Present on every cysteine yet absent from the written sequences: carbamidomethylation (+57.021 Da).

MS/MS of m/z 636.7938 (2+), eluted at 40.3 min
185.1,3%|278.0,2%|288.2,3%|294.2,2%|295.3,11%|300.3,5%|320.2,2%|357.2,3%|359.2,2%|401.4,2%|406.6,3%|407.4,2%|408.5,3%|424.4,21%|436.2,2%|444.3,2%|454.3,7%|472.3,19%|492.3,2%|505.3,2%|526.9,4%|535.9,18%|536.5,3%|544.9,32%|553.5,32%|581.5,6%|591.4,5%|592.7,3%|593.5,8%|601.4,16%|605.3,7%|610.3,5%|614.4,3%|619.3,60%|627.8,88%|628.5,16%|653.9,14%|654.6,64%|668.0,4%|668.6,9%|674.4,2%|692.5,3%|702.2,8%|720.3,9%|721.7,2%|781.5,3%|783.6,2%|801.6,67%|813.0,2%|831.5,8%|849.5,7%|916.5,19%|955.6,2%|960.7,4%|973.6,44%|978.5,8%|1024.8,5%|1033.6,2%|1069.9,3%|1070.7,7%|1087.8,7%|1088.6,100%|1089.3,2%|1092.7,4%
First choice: ALDGDFTEENR[+6.0201]
ID confidence: 0.99
Modifications: a heavy SILAC label on R11; Mass error: +0.4 ppm; Share of listed intensity explained: 82%; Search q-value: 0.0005; From protein: Talin-1 (Tln1, P26039); Organism: Mus musculus; Residues whose order the peaks leave open: A1-L2
Fragment ions: 295.3 y2, 424.4 y3, 553.5 y4, 654.6 y5, 801.6 y6, 916.5 y7, 973.6 y8, 1088.6 y9, 544.9 y9^2, 185.1 b2, 300.3 b3, 357.2 b4, 472.3 b5, 619.3 b6, 720.3 b7, 849.5 b8, 978.5 b9, 1092.7 b10, 783.6 y6-18, 955.6 y8-18, 1070.7 y9-18, 535.9 y9-18^2, 454.3 b5-18, 831.5 b8-18, 444.3 a5, 591.4 a6, 692.5 a7, 601.4 b6-18 or y10^2, 627.8 precursor-18^2

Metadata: The sample was taken from Mus musculus. Sample details: strain: TtT/GF; material: cultured cells; silac mix: vehicle (light) and TGFβ (heavy); fraction: fraction 1. Digestion was done with trypsin. Spectra from LTQ Orbitrap. Expect fragment mass errors of up to 0.5 m/z.